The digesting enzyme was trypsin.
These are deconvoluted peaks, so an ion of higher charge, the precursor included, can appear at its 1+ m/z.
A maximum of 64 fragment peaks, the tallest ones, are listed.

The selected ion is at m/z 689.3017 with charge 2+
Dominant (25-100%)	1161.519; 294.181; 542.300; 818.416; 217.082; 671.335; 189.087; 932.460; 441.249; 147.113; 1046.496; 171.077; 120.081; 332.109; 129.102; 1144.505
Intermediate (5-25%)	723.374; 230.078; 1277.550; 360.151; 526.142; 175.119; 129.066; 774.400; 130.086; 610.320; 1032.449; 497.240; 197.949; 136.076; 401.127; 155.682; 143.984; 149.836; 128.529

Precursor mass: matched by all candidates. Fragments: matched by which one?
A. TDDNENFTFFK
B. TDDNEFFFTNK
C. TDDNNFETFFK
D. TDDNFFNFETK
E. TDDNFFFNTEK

Choose C, TDDNNFETFFK. Ion types: b and y; matched: 9 for A, 6 for B, 11 for C, 6 for D and 6 for E.

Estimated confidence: 99%
Fragment annotation: Imm-F 120.08, y1-H2O 129.10, y1-NH3 130.09, y1 147.11, a2 189.09, b2 217.08, int DN 230.08, y2 294.18, b3 332.11, y3 441.25, y4 542.30, y5 671.34, y6 818.42, y7 932.46, y8 1046.50, y9-NH3 1144.51, y9 1161.52